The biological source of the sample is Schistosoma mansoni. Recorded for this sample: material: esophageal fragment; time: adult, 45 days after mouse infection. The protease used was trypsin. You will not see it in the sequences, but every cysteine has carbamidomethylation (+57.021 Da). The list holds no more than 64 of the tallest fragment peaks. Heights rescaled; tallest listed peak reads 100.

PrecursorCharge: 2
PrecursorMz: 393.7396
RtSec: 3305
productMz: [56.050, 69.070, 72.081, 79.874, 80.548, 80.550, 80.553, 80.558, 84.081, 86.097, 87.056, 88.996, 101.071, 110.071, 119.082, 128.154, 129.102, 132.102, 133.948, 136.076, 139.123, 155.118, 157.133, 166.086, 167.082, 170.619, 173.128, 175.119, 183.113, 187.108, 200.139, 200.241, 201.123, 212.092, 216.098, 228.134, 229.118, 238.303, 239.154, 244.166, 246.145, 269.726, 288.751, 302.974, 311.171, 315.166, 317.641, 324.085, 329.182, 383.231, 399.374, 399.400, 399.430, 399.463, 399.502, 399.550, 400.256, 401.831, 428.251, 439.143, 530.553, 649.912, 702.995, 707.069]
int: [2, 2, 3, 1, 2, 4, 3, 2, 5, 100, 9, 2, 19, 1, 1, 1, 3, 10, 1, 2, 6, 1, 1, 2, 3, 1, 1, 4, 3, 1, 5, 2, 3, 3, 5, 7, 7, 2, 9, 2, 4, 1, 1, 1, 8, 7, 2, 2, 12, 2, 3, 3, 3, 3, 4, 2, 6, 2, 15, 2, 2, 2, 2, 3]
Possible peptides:
  LSQVINI 80%
  ISQVINL 15%
The I/L forms fit the peaks equally well.
Neutral mass: 785.465 Da
Labelled peaks (first sequence):
immonium V: 72.081
immonium L/I: 86.097
immonium N: 87.056
immonium Q: 101.071
y1: 132.102
a2: 173.128
b2-H2O: 183.113
b2: 201.123
int(SQ): 216.098
y2-H2O: 228.134
y2-NH3: 229.118
y2: 246.145
b3-H2O: 311.171
int(SQV): 315.166
b3: 329.182
a4: 400.256
b4: 428.251